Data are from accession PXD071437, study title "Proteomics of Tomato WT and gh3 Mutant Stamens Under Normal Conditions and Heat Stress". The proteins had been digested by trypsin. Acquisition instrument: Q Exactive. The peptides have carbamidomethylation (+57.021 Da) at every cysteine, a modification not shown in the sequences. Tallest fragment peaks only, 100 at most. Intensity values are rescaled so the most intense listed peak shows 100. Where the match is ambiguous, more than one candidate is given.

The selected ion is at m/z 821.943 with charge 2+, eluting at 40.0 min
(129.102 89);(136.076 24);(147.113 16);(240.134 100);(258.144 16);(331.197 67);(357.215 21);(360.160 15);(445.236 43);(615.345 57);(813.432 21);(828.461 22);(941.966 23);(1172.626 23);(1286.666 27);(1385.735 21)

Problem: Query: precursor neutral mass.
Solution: With 1.00728 as the proton mass, (m/z − 1.00728) × 2 = 1641.871 Da.

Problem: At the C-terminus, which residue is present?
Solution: K, lysine.

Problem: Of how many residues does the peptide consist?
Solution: The peptide is 16 residues long.

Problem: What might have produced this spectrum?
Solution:
- EKVNGSTVNVGINPSK: very strong, 99%

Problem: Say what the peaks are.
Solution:
b2-H2O+: 240.13
y1-H2O+: 129.10
y3+: 331.20
y6+: 615.35
y4+: 445.24
y13+: 1286.67
y12+: 1172.63
y8+: 828.46
prec-NH3++: 813.43
y14+: 1385.74
b3+: 357.22
y1+: 147.11
b2+: 258.14

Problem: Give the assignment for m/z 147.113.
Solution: m/z 147.113 represents y1+, namely the last residue (K), charge 1+.

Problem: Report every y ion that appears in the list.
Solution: y1, y3, y4, y6, y8, y12, y13 and y14.